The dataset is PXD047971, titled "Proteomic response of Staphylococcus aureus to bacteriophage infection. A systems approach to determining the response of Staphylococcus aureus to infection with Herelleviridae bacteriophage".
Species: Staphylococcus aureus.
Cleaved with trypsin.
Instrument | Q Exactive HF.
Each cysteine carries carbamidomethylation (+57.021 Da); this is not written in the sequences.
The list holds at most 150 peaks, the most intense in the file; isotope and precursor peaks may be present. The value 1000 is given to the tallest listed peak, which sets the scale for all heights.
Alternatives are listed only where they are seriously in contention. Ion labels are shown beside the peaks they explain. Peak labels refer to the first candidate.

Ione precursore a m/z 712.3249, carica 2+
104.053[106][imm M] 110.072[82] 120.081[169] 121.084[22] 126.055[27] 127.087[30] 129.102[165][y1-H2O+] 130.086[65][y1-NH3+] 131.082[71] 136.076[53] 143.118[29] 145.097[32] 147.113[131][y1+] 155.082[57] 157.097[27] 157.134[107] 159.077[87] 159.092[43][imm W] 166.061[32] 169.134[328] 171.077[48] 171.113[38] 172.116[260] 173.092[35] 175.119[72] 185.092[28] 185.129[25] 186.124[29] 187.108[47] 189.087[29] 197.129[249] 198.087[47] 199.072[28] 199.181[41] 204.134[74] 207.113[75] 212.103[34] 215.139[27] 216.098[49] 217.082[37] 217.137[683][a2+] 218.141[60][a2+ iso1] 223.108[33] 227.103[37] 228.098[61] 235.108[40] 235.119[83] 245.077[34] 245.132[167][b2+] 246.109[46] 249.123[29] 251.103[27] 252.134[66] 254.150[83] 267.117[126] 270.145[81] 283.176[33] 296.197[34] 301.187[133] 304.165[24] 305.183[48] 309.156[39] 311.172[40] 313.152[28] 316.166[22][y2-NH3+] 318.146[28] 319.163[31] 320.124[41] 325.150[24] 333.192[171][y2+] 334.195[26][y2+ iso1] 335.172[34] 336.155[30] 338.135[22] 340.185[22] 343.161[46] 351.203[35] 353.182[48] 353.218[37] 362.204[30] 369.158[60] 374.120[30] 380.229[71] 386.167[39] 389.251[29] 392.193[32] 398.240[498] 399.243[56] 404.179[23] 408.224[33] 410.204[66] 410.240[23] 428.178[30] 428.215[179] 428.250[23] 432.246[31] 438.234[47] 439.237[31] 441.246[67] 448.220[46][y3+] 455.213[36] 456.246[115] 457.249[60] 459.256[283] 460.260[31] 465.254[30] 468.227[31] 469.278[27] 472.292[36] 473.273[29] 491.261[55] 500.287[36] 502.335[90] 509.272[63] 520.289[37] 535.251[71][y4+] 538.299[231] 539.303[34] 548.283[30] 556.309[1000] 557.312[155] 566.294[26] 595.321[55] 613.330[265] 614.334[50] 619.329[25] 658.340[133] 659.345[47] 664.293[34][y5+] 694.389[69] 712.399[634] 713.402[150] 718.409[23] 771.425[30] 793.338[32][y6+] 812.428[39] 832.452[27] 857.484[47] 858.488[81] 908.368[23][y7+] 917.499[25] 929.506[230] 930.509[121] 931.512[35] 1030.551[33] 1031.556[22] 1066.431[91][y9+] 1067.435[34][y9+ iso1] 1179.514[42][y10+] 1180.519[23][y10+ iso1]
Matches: {"MIIGTDEESDWK": "98%"}
Mods: none
Molecular formula: C61H94N14O23S
Intensity explained: 17%
Bonds covered: 9 of 11
Protein match: Putative dipeptidase SAV1751 (SAV1751, Q7A2R1)
Organism: Staphylococcus aureus
Neutral mass: 1422.635 Da
Termini: one end was not made by the enzyme
Order taken from the database: M1-I2, G4-T5